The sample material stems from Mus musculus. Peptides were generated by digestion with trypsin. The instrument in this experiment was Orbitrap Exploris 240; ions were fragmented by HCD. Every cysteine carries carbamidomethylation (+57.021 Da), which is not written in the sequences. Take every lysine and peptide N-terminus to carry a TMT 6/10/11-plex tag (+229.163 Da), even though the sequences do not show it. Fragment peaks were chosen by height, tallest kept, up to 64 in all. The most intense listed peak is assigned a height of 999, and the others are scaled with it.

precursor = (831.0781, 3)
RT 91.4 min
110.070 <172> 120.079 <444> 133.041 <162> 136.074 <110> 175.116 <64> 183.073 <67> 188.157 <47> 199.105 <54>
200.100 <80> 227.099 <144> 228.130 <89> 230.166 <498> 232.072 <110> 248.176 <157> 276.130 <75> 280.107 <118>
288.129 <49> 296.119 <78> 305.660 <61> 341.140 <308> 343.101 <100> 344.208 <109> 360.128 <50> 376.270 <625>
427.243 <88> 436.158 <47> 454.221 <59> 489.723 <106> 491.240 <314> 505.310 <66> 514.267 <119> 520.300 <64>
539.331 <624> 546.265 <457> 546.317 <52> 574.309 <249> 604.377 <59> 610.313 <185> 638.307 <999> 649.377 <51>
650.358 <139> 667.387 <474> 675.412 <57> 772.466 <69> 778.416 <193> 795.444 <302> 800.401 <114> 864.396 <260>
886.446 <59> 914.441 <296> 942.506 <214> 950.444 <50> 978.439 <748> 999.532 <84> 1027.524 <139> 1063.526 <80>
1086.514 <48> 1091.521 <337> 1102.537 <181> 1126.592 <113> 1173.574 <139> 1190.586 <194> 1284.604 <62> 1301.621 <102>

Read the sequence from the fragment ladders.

Neutral precursor mass: 2490.212 Da, from m/z 831.0781 at charge 3+.

y-ion ladder, read starting at the C-terminus, from H2O plus a proton (19.018):
y1 376.270: +357.252 = K(+229.16)
y2 539.331: +163.061 = Y
y3 667.387: +128.056 = Q
y4 795.444: +128.057 = Q
y5 942.506: +147.062 = F
y6 1102.537: +160.031 = C(+57.02)
y7 1173.574: +71.037 = A
From the end of the y ladder to the whole peptide (MH+): 1317.65 = unidentified residues

Starting from a proton (1.007), the b series reads from the N-terminus:
b1 344.208: +343.201 = N with the terminal +229.16
b2 491.240: +147.032 = M(+15.99)
b3 638.307: +147.067 = F
b5 864.396: +226.089 = maybe E + P; order not shown
b6 978.439: +114.043 = N
b7 1091.521: +113.082 = L/I
b8 1190.586: +99.065 = V

From b 1190.586, y 1173.574 and the neutral mass: 128.07 = Q

So far the sequence reads NM[+15.9949]F{226.089}NLVQACFQQYK, with masses in place of the unread parts. L is written for L/I.

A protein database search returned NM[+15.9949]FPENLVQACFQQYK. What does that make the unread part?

The gap of 226.089 is PE, calculated 226.095.
The whole peptide comes to 2490.244 Da, against 2490.212 measured.

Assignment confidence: firm, 99%
Explained peaks:
y1 376.27
y2 539.33
y3 667.39
y4 795.44
y5 942.51
y6 1102.54
y7 1173.57
b1 344.21
b2 491.24
b3 638.31
b5 864.40
b6 978.44
b7 1091.52
b8 1190.59
y3-H2O 649.38
y3-NH3 650.36
y4-NH3 778.42
y8-NH3 1284.60
b2-CH4SO 427.24
b3-CH4SO 574.31
b5-CH4SO 800.40
b6-CH4SO 914.44
b7-CH4SO 1027.52
b8-CH4SO 1126.59
b9-NH3 1301.62
a3 610.31
a6 950.44
a7 1063.53
int PE-CO 199.11
int QA 200.10
int PE 227.10
int NL 228.13
int AC 232.07
int FQ 276.13
int PEN 341.14
int QAC 360.13
int CFQ 436.16
int PENL 454.22
immonium F 120.08
immonium C(cam) 133.04
immonium Y 136.07
whole tag 230.17